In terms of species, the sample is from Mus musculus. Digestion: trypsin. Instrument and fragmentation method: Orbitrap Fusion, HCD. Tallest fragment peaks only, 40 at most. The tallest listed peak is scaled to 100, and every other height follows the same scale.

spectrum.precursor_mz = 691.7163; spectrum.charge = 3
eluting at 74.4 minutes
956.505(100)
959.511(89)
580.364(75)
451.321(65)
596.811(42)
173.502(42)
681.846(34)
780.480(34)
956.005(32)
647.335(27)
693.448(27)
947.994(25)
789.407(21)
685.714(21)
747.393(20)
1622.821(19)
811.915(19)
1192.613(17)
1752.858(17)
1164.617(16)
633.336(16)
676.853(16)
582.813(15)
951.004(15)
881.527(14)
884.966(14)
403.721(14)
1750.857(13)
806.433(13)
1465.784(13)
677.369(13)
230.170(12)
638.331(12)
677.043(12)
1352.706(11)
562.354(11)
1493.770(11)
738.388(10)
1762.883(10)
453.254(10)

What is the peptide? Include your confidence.
(tmtpro)-ERSEVTGETSLEK(tmtpro)
Match confidence: 0.99
Other candidates: n/a

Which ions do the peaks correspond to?
b4++ 403.72
y1+ 451.32
b5++ 453.25
y2-H2O+ 562.35
y2+ 580.36
b8++ 596.81
b9-H2O++ 638.33
b9++ 647.34
b10-H2O++ 681.85
precursor-H2O+++ 685.71
y3+ 693.45
b11-H2O++ 738.39
b11++ 747.39
y4+ 780.48
b4-NH3+ 789.41
b4+ 806.43
b12++ 811.92
y5+ 881.53
a8+ 1164.62
b8+ 1192.61
y11-H2O+ 1465.78
b11+ 1493.77
b12+ 1622.82

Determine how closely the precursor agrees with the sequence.
The m/z calculates to 691.7155, so the error is +1.2 ppm.

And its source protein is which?
Interferon-activable protein 204 (Ifi204, P0DOV2), residues 85 to 97 (shared; other genes: 2).

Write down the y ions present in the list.
y1, y2, y3, y4 and y5.